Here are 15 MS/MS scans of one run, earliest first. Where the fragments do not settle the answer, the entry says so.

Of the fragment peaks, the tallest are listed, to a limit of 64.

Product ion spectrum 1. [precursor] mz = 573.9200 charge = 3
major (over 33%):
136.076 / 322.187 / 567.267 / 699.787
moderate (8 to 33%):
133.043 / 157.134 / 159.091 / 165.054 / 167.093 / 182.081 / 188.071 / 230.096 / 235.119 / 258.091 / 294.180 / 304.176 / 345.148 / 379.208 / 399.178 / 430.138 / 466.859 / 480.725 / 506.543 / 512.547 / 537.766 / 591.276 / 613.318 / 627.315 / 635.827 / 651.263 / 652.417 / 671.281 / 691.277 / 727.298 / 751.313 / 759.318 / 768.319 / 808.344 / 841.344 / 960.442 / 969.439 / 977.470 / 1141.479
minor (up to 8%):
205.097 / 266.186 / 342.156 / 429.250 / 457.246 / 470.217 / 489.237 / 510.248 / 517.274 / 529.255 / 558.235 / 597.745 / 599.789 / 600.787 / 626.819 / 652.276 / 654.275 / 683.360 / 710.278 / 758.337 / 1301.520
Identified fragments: nothing assigned
Potential peptides: unidentified

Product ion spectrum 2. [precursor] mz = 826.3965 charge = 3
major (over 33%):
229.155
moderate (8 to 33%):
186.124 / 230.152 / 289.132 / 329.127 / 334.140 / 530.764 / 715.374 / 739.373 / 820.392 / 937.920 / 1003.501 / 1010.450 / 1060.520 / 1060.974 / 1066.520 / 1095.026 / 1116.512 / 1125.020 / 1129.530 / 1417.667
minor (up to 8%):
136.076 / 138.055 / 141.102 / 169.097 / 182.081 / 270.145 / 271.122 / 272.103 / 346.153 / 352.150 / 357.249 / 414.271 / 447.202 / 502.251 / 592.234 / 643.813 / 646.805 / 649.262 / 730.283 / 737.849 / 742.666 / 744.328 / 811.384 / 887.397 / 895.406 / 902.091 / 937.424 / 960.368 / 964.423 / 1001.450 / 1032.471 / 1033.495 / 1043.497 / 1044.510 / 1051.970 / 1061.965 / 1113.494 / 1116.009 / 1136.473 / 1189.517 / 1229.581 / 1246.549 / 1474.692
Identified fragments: y2 +PL = 229.155, y3 +K = 357.249, y12 = 1417.667, y19^2 = 1066.520, b2 +C[Carbamidomethyl]K[Carbamidomethyl] = 346.153, b3 +T = 447.202, b5 +SD = 649.262, b9 = 1060.520, b9^2 = 530.764, b11^2 +PE = 643.813, b15^2 = 895.406, b17^2 +TE = 1010.450, b18^2 +T = 1060.974, b19^2 +K = 1125.020, b2-NH3 = 329.127, b9-NH3 = 1043.497, b17-H2O^2 = 1001.450, b18-H2O^2 = 1051.970, b19-H2O^2 = 1116.009, b19-NH3^2 = 1116.512, p-H2O^3 = 820.392, int. TK = 230.152, int. PESQC[Carbamidomethyl]Q = 730.283, b9-NH3 iso1 = 1044.510
Potential peptides:
- C[Carbamidomethyl]K[Carbamidomethyl]TSDGRVVPESQC[Carbamidomethyl]QTETKPL - possible
- [Carbamidomethyl]-C[Carbamidomethyl]KTSDGRVVPESQC[Carbamidomethyl]QTETKPL - unlikely
- C[Carbamidomethyl]KTSD[Carbamidomethyl]GRVVPESQC[Carbamidomethyl]QTETKPL - unlikely

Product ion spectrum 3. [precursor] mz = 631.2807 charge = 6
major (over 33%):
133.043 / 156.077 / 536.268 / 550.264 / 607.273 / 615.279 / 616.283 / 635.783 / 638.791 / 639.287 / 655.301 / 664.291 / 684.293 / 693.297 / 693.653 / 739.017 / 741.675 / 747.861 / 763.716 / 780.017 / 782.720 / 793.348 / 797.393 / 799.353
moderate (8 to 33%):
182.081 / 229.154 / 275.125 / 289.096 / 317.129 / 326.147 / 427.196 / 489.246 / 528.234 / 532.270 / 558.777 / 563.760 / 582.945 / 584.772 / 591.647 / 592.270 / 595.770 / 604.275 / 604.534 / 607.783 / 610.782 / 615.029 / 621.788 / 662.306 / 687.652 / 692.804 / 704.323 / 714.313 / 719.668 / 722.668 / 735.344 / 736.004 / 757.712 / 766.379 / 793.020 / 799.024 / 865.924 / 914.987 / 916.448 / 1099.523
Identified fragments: y1 +Y = 182.081, y4 +HLG = 489.246, y5 +N[Deamidated] = 604.275, y13^2 = 747.861, y14^2 +V = 797.393, y15^2 +H = 865.924, y16^2 +T = 916.448, y18^3 +SC[Carbamidomethyl] = 693.653, y19^3 +S = 722.668, y20^3 +G = 741.675, y21^3 +D = 780.017, y22^3 +G = 799.024, b3 +STH = 326.147, b4 +T = 427.196, b6 +LD = 655.301, b10 = 1099.523, b10^2 = 550.264, b7-NH3 = 766.379, b13-NH3^2 = 714.313, int. C[Carbamidomethyl]GV = 317.129, C(cam) immonium = 133.043, y22^3 iso1 = 799.353
Potential peptides:
- STHTLDKC[Carbamidomethyl]GVC[Carbamidomethyl]QGDGSSC[Carbamidomethyl]THVTGNYRKGNN[Deamidated]HLGY via the M+1 peak - likely
- STHTLDKC[Carbamidomethyl]GVC[Carbamidomethyl]QGDGSSC[Carbamidomethyl]THVTGNYRKGN[Deamidated]NHLGY via the M+1 peak - unlikely
- STHTLDKC[Carbamidomethyl]GVC[Carbamidomethyl]QGDGSSC[Carbamidomethyl]THVTGN[Deamidated]YRKGNNHLGY via the M+1 peak - unlikely
Organism: Mus musculus

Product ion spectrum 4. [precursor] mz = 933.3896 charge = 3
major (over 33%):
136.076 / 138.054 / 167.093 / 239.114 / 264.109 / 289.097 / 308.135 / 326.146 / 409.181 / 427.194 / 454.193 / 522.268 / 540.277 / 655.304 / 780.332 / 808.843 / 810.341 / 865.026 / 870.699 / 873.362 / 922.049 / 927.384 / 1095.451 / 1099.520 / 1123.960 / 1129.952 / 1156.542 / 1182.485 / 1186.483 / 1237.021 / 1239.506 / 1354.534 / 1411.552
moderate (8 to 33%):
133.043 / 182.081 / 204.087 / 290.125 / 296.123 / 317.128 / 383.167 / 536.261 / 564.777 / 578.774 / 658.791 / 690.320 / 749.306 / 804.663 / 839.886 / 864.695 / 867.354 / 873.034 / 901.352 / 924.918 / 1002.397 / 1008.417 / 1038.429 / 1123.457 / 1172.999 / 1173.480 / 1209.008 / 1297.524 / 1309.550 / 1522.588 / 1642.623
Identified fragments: y1 +Y = 182.081, y2 +N = 296.123, y4 +TG = 454.193, y6 +HV = 690.320, y9 +SC[Carbamidomethyl]T = 1038.429, y11 +GS = 1182.485, y13 +GD = 1354.534, y15 +C[Carbamidomethyl]Q = 1642.623, y20^2 = 1129.952, y21^2 +L = 1186.483, y22^2 +T = 1237.021, y23^3 +H = 870.699, b3 +STH = 326.146, b4 +T = 427.194, b5 +L = 540.277, b6 +D = 655.304, b10 = 1156.542, b10^2 = 578.774, b11^2 +C[Carbamidomethyl] = 658.791, b14^2 +QGD = 808.843, b20^2 = 1123.457, b21^2 +V = 1172.999, b3-H2O = 308.135, b4-H2O = 409.181, b5-H2O = 522.268, p-H2O^3 = 927.384, int. TH = 239.114, int. C[Carbamidomethyl]Q = 289.097, int. C[Carbamidomethyl]GV = 317.128, C(cam) immonium = 133.043, Y immonium = 136.076, b20^2 iso1 = 1123.960
Potential peptides:
- STHTLDK[Carbamidomethyl]C[Carbamidomethyl]GVC[Carbamidomethyl]QGDGSSC[Carbamidomethyl]THVTGNY - likely

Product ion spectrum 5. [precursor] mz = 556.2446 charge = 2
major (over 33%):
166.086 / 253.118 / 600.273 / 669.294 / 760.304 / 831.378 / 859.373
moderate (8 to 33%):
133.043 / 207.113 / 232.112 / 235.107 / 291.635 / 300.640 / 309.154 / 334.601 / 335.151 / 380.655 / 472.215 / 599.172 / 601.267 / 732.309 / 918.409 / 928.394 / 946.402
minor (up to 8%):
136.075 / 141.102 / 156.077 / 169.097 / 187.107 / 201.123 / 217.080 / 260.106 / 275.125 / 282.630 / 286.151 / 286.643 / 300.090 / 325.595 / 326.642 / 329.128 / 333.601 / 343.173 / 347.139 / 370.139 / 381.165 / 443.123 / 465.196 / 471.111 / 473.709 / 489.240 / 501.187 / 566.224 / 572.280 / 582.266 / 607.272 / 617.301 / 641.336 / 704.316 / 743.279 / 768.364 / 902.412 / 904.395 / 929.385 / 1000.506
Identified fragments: y1 +F = 166.086, y2 +S = 253.118, b2 +[Carbamidomethyl]-RE = 343.173, b3 +E = 472.215, b4 +Q = 600.273, b4^2 = 300.640, b5 +C[Carbamidomethyl] = 760.304, b5^2 = 380.655, b6 +V = 859.373, b7 +S = 946.402, b7^2 = 473.709, y2-H2O = 235.107, b4-H2O = 582.266, b4-H2O^2 = 291.635, b5-NH3 = 743.279, b7-H2O = 928.394, b7-NH3 = 929.385, b7-NH3^2 = 465.196, a4 = 572.280, a5 = 732.309, a6 = 831.378, a7 = 918.409, int. VS-H2O = 169.097, int. VS = 187.107, int. C[Carbamidomethyl]V-CO = 232.112, int. C[Carbamidomethyl]V = 260.106, int. C[Carbamidomethyl]VS-H2O = 329.128, int. C[Carbamidomethyl]VS = 347.139, C(cam) immonium = 133.043
Potential peptides:
- [Carbamidomethyl]-REEQC[Carbamidomethyl]VSF - likely
- RE[Carbamidomethyl]EQC[Carbamidomethyl]VSF - unlikely

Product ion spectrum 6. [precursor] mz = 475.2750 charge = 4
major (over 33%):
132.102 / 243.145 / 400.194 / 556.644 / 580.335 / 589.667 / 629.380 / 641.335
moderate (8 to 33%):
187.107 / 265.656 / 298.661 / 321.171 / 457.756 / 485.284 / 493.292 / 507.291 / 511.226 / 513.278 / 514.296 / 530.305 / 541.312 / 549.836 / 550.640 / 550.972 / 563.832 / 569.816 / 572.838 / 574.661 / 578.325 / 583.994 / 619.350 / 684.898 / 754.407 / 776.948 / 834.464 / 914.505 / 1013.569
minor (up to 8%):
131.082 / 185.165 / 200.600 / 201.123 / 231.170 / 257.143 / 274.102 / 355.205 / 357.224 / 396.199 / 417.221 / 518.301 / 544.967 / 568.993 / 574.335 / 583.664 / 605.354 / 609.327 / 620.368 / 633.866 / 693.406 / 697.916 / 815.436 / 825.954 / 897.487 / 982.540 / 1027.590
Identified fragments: y1 +L = 132.102, y2 +V = 231.170, y10^2 = 572.838, y11^2 +I = 629.380, y12^2 +Q = 693.406, b4 = 400.194, b4^2 = 200.600, b5 +I = 513.278, b5^2 = 257.143, b6 +Q = 641.335, b6^2 = 321.171, b9 +IVE = 982.540, b10^2 +R = 569.816, b11^2 +K = 633.866, b12^2 +K = 697.916, b14^2 +SA = 776.948, b14^3 = 518.301, b15^2 +D = 834.464, b15^3 = 556.644, b16^3 +V = 589.667, y9-H2O = 1027.590, y9-H2O^2 = 514.296, y10-H2O^2 = 563.832, y11-H2O^2 = 620.368, y12-NH3^2 = 684.898, b15-NH3^2 = 825.954, a5 = 485.284, int. SAD = 274.102
Potential peptides:
- GARDIQIVERKKSADVL - confident
Modifications: none
Explained intensity: 54%
Organism: Mus musculus
Cleavage: one end was not made by the enzyme

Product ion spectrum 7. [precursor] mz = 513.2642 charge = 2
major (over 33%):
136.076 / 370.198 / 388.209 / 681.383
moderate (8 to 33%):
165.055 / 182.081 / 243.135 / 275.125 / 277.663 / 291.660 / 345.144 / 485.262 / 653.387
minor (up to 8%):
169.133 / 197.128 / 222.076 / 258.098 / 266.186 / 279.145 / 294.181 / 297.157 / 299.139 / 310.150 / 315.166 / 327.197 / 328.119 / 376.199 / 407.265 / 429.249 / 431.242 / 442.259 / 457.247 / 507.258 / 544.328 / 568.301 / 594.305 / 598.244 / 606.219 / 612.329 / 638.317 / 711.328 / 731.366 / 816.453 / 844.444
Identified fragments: y1 +Y = 182.081, y2 +Y = 345.144, y5 +PPV = 638.317, b2 +HH = 275.125, b3 +L = 388.209, b4 +P = 485.262, b4^2 = 243.135, b5^2 +P = 291.660, b6 +V = 681.383, b7 +Y = 844.444, b3-H2O = 370.198, a6 = 653.387, a7 = 816.453, int. PV-CO = 169.133, int. PV = 197.128, int. PPV = 294.181, int. LPPV = 407.265, int. PPVY = 457.247, Y immonium = 136.076
Potential peptides:
- HHLPPVYY - confident
Modifications: none
Explained intensity: 83%
Organism: Mus musculus
Cleavage: one end was not made by the enzyme

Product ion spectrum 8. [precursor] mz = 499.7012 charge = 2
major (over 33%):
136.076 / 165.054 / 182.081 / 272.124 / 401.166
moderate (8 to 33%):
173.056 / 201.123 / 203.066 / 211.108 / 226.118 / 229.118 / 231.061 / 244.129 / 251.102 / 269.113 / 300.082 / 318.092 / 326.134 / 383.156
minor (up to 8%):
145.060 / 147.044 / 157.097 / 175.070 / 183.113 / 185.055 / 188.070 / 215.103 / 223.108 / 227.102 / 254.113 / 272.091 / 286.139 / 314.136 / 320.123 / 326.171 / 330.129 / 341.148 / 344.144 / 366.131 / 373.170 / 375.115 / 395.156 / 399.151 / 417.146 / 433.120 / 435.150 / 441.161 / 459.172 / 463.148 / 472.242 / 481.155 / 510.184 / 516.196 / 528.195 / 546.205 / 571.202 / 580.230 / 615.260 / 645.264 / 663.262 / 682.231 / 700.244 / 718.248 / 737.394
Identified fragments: y1 +Y = 182.081, y2 +S = 269.113, b2 +DG = 173.056, b3 +V = 272.124, b4 +E = 401.166, b6 +VD = 615.260, y2-H2O = 251.102, y3-H2O = 366.131, y4-H2O = 481.155, y5-H2O = 580.230, b3-H2O = 254.113, b4-H2O = 383.156, a2 = 145.060, a3 = 244.129, a4 = 373.170, int. GV = 157.097, int. DS-CO = 175.070, int. DS-H2O = 185.055, int. VE-CO = 201.123, int. DS = 203.066, int. VE-H2O = 211.108, int. VD = 215.103, int. VE = 229.118, int. DD = 231.061, int. GVE = 286.139, int. DDS-H2O = 300.082, int. DDS = 318.092, int. EVD-H2O = 326.134, int. VDD = 330.129, int. EVD = 344.144, int. EVDD = 459.172, Y immonium = 136.076
Potential peptides:
- DGVEVDDSY - confident
Modifications: none
Explained intensity: 73%
Organism: Mus musculus

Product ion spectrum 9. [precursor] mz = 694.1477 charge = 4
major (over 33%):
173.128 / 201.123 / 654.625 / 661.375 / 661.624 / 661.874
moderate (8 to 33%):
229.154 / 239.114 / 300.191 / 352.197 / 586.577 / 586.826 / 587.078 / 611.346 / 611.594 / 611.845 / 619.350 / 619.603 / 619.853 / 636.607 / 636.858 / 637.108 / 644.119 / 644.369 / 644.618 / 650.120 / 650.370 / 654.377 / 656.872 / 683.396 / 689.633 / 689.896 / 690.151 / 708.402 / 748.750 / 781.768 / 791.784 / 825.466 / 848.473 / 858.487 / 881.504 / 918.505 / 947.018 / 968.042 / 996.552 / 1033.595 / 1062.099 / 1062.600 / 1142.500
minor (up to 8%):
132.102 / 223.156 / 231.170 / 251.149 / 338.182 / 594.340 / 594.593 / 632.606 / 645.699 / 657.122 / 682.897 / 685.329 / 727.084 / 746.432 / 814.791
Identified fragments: y1 +L = 132.102, y2 +V = 231.170, y19^2 = 1033.595, y20^3 +I = 727.084, y21^3 +H[Carbamidomethyl] = 791.784, y22^3 +T = 825.466, y22^4 = 619.350, y23^3 +V = 858.487, y23^4 = 644.119, b2 +SL = 201.123, b3 +V = 300.191, b6 +TH[Carbamidomethyl]I = 708.402, b23^3 = 848.473, b24^3 +V = 881.504, b19-H2O^2 = 1062.600, a2 = 173.128, p-NH3^4 = 689.896, y22^4 iso1 = 619.603, y22^4 iso2 = 619.853, y23^4 iso1 = 644.369, y23^4 iso2 = 644.618, p-NH3^4 iso1 = 690.151
Potential peptides:
- SLVTH[Carbamidomethyl]IPAGARDIQIVERKKSADVL - unlikely

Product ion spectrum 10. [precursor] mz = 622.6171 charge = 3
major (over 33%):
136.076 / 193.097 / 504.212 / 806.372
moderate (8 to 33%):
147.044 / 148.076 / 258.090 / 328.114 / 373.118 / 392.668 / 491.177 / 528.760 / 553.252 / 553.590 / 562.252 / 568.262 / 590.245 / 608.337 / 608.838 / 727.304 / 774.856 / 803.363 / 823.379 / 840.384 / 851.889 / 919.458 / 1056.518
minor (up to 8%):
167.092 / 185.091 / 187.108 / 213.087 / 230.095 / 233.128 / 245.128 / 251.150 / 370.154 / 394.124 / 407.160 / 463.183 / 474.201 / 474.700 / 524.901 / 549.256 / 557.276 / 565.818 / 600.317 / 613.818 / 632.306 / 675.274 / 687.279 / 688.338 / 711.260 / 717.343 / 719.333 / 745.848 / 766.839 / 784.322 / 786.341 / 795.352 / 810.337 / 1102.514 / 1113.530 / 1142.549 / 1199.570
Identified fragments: nothing assigned
Potential peptides: unassigned

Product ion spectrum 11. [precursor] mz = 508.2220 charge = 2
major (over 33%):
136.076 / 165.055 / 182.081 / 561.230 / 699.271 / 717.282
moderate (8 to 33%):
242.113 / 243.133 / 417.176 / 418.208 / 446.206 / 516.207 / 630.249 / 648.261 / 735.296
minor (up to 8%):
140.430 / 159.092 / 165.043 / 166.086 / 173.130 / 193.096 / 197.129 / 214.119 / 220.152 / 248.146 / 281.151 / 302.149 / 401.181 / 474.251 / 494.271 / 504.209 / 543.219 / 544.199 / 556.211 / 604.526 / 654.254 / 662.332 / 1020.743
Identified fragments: y1 +Y = 182.081, y2 +V = 281.151, b2 +[Carbamidomethyl]-SP = 242.113, b4 +GF = 446.206, b5 +D = 561.230, b6 +S = 648.261, b7 +S = 735.296, b5-H2O = 543.219, b6-H2O = 630.249, b7-H2O = 717.282, a2 = 214.119, a4 = 418.208, int. PGF = 302.149, int. PGFD = 417.176, int. PGFDS = 504.209, Y immonium = 136.076
Potential peptides:
- [Carbamidomethyl]-SPGFDSSVY - likely

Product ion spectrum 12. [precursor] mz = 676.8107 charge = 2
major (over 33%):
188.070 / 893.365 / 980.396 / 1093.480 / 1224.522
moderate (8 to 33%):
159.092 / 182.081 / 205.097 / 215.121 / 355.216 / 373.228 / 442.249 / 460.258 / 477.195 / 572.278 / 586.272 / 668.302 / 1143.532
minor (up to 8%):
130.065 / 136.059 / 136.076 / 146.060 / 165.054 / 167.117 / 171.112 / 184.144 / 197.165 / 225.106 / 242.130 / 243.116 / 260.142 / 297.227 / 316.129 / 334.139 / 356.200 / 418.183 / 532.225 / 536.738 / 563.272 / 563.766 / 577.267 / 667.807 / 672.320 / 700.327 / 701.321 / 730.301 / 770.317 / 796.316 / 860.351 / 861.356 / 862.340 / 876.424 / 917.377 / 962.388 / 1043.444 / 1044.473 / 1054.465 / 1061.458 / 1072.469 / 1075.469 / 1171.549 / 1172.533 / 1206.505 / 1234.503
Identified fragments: nothing assigned
Potential peptides: no peptide assigned

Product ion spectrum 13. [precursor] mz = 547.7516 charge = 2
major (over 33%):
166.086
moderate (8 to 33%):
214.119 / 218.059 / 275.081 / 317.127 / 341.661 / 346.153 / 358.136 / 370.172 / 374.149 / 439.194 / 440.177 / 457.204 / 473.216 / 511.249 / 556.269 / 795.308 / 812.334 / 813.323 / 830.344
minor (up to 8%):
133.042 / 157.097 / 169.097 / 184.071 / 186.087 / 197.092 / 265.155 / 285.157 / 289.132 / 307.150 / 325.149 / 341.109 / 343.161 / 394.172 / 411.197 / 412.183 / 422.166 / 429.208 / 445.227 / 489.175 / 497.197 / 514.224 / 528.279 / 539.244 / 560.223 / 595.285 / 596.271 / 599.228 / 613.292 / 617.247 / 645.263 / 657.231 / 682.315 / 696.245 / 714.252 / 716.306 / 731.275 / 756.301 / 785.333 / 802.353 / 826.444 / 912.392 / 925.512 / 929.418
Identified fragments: y1 +F = 166.086, y2 +V = 265.155, b2 +VN = 214.119, b3 +A = 285.157, b5 +GD = 457.204, b6 +V = 556.269, b7 +G = 613.292, b9 +C[Carbamidomethyl]G = 830.344, b10 +V = 929.418, b2-NH3 = 197.092, b4-NH3 = 325.149, b5-H2O = 439.194, b5-NH3 = 440.177, b7-H2O = 595.285, b7-NH3 = 596.271, b8-NH3 = 756.301, b9-H2O = 812.334, b9-NH3 = 813.323, b10-NH3 = 912.392, a5 = 429.208, a6 = 528.279, a9 = 802.353, p-NH3^2 = 539.244, int. VG = 157.097, int. NA = 186.087, int. GC[Carbamidomethyl] = 218.059, int. GC[Carbamidomethyl]G = 275.081, int. VGC[Carbamidomethyl] = 317.127, int. AGDV = 343.161, int. NAGD = 358.136, int. VGC[Carbamidomethyl]G = 374.149, C(cam) immonium = 133.042
Potential peptides:
- VNAGDVGC[Carbamidomethyl]GVF - probable
Modifications: carbamidomethylation on C8
Explained intensity: 65%
Organism: Mus musculus

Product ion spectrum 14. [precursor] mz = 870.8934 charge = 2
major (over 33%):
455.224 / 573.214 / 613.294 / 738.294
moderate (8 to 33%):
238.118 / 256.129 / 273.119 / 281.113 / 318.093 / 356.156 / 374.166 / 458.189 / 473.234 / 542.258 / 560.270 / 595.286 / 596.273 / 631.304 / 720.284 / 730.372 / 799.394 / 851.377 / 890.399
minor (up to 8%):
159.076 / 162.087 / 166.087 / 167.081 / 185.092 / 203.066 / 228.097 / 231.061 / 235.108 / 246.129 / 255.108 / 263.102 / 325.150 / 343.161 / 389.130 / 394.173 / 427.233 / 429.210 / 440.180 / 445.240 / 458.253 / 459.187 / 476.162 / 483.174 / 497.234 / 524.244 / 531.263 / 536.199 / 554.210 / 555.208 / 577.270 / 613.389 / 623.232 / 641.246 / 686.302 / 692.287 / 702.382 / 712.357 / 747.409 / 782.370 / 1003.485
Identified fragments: y1 +F = 166.087, y2 +D = 281.113, y4 +SD = 483.174, y5 +A = 554.210, y6 +S = 641.246, y7 +P = 738.294, y8 +L = 851.377, b2 +[Carbamidomethyl]-SQ = 273.119, b3 +T = 374.166, b4 +V = 473.234, b5 +S = 560.270, b6 +A = 631.304, b7 +V = 730.372, b8 +C[Carbamidomethyl] = 890.399, b9 +L = 1003.485, y2-H2O = 263.102, y5-H2O = 536.199, y6-H2O = 623.232, y7-H2O = 720.284, b2-H2O = 255.108, b3-H2O = 356.156, b4-H2O = 455.224, b5-H2O = 542.258, b6-H2O = 613.294, b7-H2O = 712.357, a4 = 445.240, a7 = 702.382, int. SA = 159.076, int. PS-H2O = 167.081, int. PS = 185.092, int. SD = 203.066, int. DD = 231.061, int. PSA-H2O = 238.118, int. PSA = 256.129, int. SDD = 318.093, int. PSAS = 343.161, int. ASDD = 389.130, int. PSASD = 458.189, int. PSASDD = 573.214
Potential peptides:
- [Carbamidomethyl]-SQTVSAVC[Carbamidomethyl]LPSASDDF - likely

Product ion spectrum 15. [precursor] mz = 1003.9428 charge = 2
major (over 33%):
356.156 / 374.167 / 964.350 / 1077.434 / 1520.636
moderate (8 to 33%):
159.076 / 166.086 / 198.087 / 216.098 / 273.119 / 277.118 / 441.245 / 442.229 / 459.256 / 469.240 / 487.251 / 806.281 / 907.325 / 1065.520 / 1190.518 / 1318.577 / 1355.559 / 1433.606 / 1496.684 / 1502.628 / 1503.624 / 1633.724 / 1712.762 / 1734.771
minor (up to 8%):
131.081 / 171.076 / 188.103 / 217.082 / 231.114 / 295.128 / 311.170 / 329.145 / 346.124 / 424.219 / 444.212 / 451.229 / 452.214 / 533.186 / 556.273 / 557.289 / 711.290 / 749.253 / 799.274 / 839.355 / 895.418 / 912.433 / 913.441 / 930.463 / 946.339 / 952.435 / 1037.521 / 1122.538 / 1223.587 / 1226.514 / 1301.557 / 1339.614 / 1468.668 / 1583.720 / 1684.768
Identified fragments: nothing assigned
Potential peptides: unassigned

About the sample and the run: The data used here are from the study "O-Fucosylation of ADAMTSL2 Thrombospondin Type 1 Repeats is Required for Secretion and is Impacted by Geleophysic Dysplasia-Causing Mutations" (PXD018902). Organism of origin: Mus musculus. For digestion, chymotrypsin was used. Instrument: Q Exactive (fragmentation by HCD).